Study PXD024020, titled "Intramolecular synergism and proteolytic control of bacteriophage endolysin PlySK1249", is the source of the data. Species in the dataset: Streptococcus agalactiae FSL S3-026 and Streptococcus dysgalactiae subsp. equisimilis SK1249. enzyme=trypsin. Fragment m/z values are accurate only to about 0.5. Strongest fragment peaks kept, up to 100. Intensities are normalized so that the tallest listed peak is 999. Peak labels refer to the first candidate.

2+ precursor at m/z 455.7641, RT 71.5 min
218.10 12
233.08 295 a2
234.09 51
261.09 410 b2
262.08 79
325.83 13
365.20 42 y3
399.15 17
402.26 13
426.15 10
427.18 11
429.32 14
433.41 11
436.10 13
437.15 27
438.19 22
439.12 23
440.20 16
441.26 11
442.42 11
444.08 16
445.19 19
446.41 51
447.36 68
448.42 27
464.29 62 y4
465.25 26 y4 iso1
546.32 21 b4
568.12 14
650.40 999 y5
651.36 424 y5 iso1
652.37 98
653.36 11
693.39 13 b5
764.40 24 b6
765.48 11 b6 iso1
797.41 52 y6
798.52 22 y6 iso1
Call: LFWVFAK
ID confidence: 99%
PTMs: none | Bond coverage: 6 of 6 | Precursor neutral mass: 909.514 Da | Stretches of unproven order: none